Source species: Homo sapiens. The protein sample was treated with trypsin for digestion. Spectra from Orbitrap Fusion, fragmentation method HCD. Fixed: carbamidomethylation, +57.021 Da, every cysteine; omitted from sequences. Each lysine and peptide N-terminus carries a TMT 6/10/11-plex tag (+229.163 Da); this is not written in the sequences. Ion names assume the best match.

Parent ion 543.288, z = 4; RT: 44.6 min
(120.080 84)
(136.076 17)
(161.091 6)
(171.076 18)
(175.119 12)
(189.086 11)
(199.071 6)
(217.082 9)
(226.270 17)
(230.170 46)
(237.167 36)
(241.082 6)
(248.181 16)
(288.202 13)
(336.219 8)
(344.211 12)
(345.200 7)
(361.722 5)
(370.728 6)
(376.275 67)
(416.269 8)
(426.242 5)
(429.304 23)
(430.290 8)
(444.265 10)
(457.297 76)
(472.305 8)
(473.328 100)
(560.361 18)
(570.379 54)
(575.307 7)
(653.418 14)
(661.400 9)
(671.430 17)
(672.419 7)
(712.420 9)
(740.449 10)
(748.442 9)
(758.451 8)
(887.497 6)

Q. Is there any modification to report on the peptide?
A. No modifications to list.

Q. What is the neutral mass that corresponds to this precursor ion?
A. 2169.123 Da; that is (m/z − 1.00728) times 4.

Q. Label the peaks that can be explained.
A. 376.275 = y1 | 473.328 = y2 | 237.167 = y2++ | 560.361 = y3 | 661.400 = y4 | 748.442 = y5 | 344.211 = b2 | 457.297 = b3 | 570.379 = b4 | 671.430 = b5 | 758.451 = b6 | 887.497 = b7 | 653.418 = b5-H2O | 740.449 = b6-H2O | 429.304 = a3 | 161.091 = internal TS-CO | 171.076 = internal TS-H2O | 189.086 = internal TS | 199.071 = internal SE-H2O | 217.082 = internal SE | 120.080 = imm. F | 230.170 = whole tag

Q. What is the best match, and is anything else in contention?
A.
  GGLLTSEEDSGFSTSPK - 0.99

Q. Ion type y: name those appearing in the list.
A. y1, y2, y3, y4 and y5.

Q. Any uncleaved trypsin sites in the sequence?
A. Count: 0.